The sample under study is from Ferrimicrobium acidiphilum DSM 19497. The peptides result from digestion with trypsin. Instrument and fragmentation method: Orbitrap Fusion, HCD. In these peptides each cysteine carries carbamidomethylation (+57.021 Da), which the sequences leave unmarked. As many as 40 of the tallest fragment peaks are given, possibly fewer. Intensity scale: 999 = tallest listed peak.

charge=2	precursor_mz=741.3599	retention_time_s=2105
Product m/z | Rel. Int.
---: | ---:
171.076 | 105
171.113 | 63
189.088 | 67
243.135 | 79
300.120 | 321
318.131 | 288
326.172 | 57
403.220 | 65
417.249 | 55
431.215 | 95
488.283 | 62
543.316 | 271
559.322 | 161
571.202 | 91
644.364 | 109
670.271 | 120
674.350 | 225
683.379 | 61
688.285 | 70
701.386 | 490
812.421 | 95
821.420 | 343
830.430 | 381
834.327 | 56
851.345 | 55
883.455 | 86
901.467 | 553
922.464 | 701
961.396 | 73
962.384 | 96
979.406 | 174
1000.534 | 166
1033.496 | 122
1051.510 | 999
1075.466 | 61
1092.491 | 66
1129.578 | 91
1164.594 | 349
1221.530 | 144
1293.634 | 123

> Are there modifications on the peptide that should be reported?
Yes, namely deamidation on Q12.

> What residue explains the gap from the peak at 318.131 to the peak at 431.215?
Gap of 113.084 observed, consistent with residue mass 113.084 for leucine or isoleucine (L/I).

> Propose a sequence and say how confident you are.
* STEIETFDAALQ[+0.9840]R - probable

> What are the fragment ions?
417.249 = y3; 488.283 = y4; 559.322 = y5; 674.350 = y6; 821.420 = y7; 922.464 = y8; 1051.510 = y9; 1164.594 = y10; 1293.634 = y11; 189.088 = b2; 318.131 = b3; 431.215 = b4; 1033.496 = y9-H2O; 171.076 = b2-H2O; 300.120 = b3-H2O; 403.220 = a4; 243.135 = int(EI)

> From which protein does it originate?
Peptide deformylase (def, A0A0D8FST1), residues 18 to 30.

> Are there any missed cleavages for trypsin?
There are none.

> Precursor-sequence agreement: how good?
Calc. m/z 741.3596, error +0.5 ppm.

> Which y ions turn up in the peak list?
y3, y4, y5, y6, y7, y8, y9, y10 and y11.